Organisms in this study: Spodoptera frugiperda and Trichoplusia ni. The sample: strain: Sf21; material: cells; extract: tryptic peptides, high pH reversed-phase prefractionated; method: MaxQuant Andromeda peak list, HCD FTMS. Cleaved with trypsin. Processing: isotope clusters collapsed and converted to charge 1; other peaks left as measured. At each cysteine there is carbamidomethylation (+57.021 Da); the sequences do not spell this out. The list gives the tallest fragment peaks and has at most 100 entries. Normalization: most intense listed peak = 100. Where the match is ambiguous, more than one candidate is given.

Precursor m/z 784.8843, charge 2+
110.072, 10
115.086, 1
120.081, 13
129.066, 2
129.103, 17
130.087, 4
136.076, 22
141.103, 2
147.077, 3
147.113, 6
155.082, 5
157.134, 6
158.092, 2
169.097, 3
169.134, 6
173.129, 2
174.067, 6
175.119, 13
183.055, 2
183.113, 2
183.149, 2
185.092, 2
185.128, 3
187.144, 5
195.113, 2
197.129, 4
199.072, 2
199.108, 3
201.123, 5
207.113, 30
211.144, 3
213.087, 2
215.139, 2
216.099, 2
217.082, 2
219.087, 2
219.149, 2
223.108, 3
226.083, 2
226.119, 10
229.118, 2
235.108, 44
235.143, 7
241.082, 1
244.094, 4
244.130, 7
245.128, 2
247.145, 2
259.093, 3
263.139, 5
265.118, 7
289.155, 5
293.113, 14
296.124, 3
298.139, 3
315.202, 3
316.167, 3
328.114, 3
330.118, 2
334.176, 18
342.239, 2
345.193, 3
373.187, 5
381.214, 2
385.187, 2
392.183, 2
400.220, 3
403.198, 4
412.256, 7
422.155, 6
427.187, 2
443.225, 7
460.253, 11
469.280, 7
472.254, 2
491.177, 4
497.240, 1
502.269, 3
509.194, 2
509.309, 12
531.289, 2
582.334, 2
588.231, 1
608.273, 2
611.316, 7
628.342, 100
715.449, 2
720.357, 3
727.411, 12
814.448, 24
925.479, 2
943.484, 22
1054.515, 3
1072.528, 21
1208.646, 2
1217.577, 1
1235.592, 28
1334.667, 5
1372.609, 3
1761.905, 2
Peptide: SFVYEESVPAPTSR
Estimated probability: 99%
Formula: C70H105N17O24
Precursor mass error: +1.4 ppm
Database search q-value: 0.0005
Order not shown by the fragments: S1-F2, P11-S13
Matched peaks: y1+ 175.119 | y4+ 460.253 | y5+ 531.289 | y6+ 628.342 | y7+ 727.411 | y8+ 814.448 | y9+ 943.484 | y10+ 1072.528 | y11+ 1235.592 | y12+ 1334.667 | b2+ 235.108 | b3+ 334.176 | b4+ 497.240 | y1-NH3+ 158.092 | y2-NH3+ 245.128 | y4-NH3+ 443.225 | y6-NH3+ 611.316 | y9-H2O+ 925.479 | y10-H2O+ 1054.515 | y11-H2O+ 1217.577 | b3-H2O+ 316.167 | b5-H2O+ 608.273 | a2+ 207.113 | internal PA-CO 141.103 | internal PA 169.097 | internal VP-CO 169.134 | internal VP 197.129 | internal ES-H2O 199.072 | internal PT 199.108 | internal ES 217.082 | internal FV-CO 219.149 | internal VY-CO 235.143 | internal EE-H2O 241.082 | internal FV 247.145 | internal EE 259.093 | internal VY 263.139 | internal YE-CO 265.118 | internal YE 293.113 | internal VYE 392.183 | internal YEE 422.155 | Imm-F 120.081 | Imm-Y 136.076